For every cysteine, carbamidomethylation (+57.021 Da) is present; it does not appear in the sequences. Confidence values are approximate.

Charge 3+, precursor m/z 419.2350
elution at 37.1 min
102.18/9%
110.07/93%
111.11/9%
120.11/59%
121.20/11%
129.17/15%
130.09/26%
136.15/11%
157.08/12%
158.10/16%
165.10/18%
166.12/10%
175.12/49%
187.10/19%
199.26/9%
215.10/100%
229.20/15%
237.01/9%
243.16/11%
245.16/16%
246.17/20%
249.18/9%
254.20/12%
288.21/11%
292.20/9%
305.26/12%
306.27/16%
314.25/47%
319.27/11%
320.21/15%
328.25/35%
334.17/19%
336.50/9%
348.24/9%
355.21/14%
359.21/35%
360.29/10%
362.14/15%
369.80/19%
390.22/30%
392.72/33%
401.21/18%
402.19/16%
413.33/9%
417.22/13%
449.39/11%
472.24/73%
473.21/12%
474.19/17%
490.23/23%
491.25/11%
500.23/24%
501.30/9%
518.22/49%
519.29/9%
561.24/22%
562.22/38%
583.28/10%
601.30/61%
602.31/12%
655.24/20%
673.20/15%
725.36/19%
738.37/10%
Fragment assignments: 175.12 y1+ +R, 246.17 y2+ +A, 359.21 y3+ +I, 472.24 y4+ +L, 601.30 y5+ +E, 738.37 y6+ +H, 369.80 y6++, 254.20 b2+ +RP, 417.22 b3+ +Y, 518.22 b4+ +T, 655.24 b5+ +H, 328.25 b5++, 392.72 b6++ +E, 449.39 b7++ +L, 157.08 y1-H2O+, 500.23 b4-H2O+, 490.23 a4+, 110.07 imm(H), 136.15 imm(Y), 360.29 y3+ M+1, 473.21 y4+ M+1, 501.30 b4-H2O+ M+1, 519.29 b4+ M+1, 602.31 y5+ M+1
Possible identities:
* RPYTHELIAR [99%]
Calculated mass: 1254.6833 Da | Explained intensity: 47% | Stretches of unproven order: R1-P2

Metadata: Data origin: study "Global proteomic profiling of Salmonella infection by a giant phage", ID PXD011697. Sample from Salmonella phage SPN3US. Peptides were generated by digestion with trypsin. The peptides were measured on Orbitrap Fusion Lumos. Low-resolution MS/MS; allow 0.5 m/z on fragment masses.